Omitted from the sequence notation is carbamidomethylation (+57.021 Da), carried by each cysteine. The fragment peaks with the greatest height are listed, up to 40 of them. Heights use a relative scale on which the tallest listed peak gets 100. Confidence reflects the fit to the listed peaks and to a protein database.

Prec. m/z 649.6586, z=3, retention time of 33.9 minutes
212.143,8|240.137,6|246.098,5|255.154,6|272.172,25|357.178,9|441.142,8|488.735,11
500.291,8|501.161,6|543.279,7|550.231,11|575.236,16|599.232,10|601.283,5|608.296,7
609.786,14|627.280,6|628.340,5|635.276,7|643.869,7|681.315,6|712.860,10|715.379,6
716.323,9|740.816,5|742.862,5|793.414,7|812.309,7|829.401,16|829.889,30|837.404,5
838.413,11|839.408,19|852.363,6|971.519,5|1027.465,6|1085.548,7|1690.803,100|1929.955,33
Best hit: QKPIFDMKDESQIDPR - 90%
Molecular formula: C84H135N23O28S | Mass error: -1.4 ppm | Intensity explained: 55% | Cleavages seen: 6 of 15 | Protein: Succinate--CoA ligase [ADP-forming] subunit beta, mitochondrial (CHLRE_17g703700v5, A8IQ05) | Position in protein: 261-276 | Neutral mass: 1945.954 Da | Order taken from the database: Q1-K2, P3-D6, M7-E10, I13-D14, P15-R16
Peak annotations:
240.137 → b2-NH3
272.172 → y2
357.178 → internal-QID
500.291 → y4
543.279 → b9-H2O²⁺
601.283 → y10-NH3²⁺
608.296 → b10-NH3²⁺
609.786 → y10²⁺
628.340 → y5
715.379 → y6
829.401 → b14-H2O²⁺
829.889 → b14-NH3²⁺
837.404 → y14-NH3²⁺
838.413 → b14²⁺
971.519 → b8-NH3
1085.548 → b9-H2O
1690.803 → y14

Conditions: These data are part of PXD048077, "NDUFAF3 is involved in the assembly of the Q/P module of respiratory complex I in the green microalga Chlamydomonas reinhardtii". The origin of the sample is Chlamydomonas reinhardtii. Proteins were proteolysed with trypsin. Note that the instrument was Q Exactive.